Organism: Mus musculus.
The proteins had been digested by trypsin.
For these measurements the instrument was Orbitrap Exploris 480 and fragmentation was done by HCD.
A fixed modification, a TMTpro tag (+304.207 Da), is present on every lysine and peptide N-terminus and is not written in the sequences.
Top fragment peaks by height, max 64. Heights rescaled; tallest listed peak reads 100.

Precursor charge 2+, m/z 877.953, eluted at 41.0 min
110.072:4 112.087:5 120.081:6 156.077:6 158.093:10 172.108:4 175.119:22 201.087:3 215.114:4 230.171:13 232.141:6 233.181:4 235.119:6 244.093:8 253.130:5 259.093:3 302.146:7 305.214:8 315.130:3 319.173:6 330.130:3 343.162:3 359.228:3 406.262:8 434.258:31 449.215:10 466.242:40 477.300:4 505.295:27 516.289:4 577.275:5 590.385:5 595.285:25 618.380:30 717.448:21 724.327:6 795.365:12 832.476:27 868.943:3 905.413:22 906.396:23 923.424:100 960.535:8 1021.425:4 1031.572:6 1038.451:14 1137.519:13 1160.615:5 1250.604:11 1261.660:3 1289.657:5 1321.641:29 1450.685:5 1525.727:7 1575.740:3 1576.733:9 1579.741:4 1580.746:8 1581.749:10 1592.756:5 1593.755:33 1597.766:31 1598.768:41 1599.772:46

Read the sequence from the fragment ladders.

Neutral precursor mass: 1753.891 Da, from m/z 877.953 at charge 2+.

The y series goes from the C-terminus, and its starting value is water plus a proton (19.018):
y1 175.119: +156.101 = R
y2 232.141: +57.022 = G
y3 319.173: +87.032 = S
y4 466.242: +147.069 = F
y5 595.285: +129.043 = E
y6 724.327: +129.042 = E
y7 795.365: +71.038 = A
y8 923.424: +128.059 = Q
y9 1038.451: +115.027 = D
y10 1137.519: +99.068 = V
y11 1250.604: +113.085 = L/I
y12 1321.641: +71.037 = A
Step from the last y ion to MH+: 433.26 = E with the terminal +304.21

b series | from N-terminus | start H+ (1.007):
b1 434.258: +433.251 = E with the terminal +304.21
b2 505.295: +71.037 = A
b3 618.380: +113.085 = L/I
b4 717.448: +99.068 = V
b5 832.476: +115.028 = D
b6 960.535: +128.059 = Q
b7 1031.572: +71.037 = A
b8 1160.615: +129.043 = E
b9 1289.657: +129.042 = E

Assigned peptide EALVDQAEEFSGR, theoretical mass 1753.881 Da. These steps cannot tell L from I.

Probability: 99%
Labelled peaks:
y1+ +R	175.119
y2+ +G	232.141
y3+ +S	319.173
y4+ +F	466.242
y5+ +E	595.285
y6+ +E	724.327
y7+ +A	795.365
y8+ +Q	923.424
y9+ +D	1038.451
y10+ +V	1137.519
y11+ +L	1250.604
y12+ +A	1321.641
b1+ +E	434.258
b2+ +A	505.295
b3+ +L	618.380
b4+ +V	717.448
b5+ +D	832.476
b6+ +Q	960.535
b7+ +A	1031.572
b8+ +E	1160.615
b9+ +E	1289.657
y1-NH3+	158.093
y2-NH3+	215.114
y3-NH3+	302.146
y4-NH3+	449.215
y5-H2O+	577.275
y8-H2O+	905.413
y8-NH3+	906.396
y9-NH3+	1021.425
a1+	406.262
a2+	477.300
a3+	590.385
a9+	1261.660
parent-H2O++	868.943
AE internal	201.087
DQ internal	244.093
EE internal	259.093
DQA internal	315.130
AEE internal	330.130
VDQ internal	343.162
Imm-R-NH3	112.087
Imm-F	120.081
cleaved tag	305.214